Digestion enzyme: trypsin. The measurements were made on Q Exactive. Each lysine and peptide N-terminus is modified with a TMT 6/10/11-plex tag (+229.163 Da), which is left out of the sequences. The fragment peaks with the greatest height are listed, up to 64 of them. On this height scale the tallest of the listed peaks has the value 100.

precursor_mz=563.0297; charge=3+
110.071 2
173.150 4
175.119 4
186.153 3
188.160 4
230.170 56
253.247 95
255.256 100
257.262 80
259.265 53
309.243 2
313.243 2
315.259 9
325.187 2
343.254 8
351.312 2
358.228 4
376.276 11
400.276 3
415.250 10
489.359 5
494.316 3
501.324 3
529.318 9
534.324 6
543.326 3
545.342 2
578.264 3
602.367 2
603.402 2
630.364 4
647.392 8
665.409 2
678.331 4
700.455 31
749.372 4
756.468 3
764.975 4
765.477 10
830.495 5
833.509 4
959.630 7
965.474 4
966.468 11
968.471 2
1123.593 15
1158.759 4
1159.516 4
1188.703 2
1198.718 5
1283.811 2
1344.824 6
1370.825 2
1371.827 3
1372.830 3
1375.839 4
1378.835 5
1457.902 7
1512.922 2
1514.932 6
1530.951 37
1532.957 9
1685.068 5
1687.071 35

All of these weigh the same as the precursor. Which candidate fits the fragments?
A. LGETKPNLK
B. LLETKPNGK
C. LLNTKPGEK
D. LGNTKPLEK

LGETKPNLK, choice A. Matched b and y fragment ions: 12 for A, 4 for B, 3 for C and 5 for D.

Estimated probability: 0.99
Peak annotations: 230.170 -> whole tag, 1687.071 -> p, 700.455 -> y_4, 376.276 -> y_1, 315.259 -> a_1, 529.318 -> b_3, 343.254 -> b_1, 534.324 -> b_6-NH3 2+, 1344.824 -> y_8, 1198.718 -> b_7, 489.359 -> y_2, 630.364 -> b_4, 1158.759 -> y_6, 494.316 -> b_5 2+, 501.324 -> a_3, 400.276 -> b_2, 603.402 -> y_3, 602.367 -> a_4